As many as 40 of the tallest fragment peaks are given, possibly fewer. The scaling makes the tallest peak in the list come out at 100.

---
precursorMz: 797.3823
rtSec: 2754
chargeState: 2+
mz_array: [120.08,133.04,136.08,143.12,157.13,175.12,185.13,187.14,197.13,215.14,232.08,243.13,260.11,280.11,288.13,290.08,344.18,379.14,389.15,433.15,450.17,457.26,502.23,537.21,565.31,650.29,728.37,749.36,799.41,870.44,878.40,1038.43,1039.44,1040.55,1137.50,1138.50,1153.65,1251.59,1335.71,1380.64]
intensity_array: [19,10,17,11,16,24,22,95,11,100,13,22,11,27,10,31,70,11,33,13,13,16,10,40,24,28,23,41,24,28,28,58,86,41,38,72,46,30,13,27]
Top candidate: TLEIVC(cam)EVLSC(cam)DR (0.99)
Mods: carbamidomethylation on C6 and carbamidomethylation on C11
Monoisotopic mass: 1592.7538 Da
Precursor mass error: -2.4 ppm
Explained intensity: 55%
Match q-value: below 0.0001
Source protein: Ropporin-1A (ROPN1, G1T8F4)
Protein positions: 137-149
Taxon: Oryctolagus cuniculus
Order not fixed by the main ion series: T1-L2, C11-D12
Peak assignments: immonium C(cam) (133.04); y1 (175.12); a2 (187.14); b2-H2O (197.13); b2 (215.14); int(LE) (243.13); int(VC(cam)) (260.11); int(C(cam)E) (290.08); b3 (344.18); int(VC(cam)E) (389.15); y3-NH3 (433.15); y3 (450.17); b4 (457.26); int(EIVC(cam)) (502.23); y4 (537.21); y5 (650.29); y6 (749.36); y7 (878.40); y8 (1038.43); y9 (1137.50)

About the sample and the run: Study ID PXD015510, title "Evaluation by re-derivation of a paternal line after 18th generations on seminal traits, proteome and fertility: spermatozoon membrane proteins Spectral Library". Taxon: Oryctolagus cuniculus cuniculus. Conditions of this sample: strain: paternal line R; material: spermatozoa. enzyme=trypsin. Data acquired on TripleTOF 5600.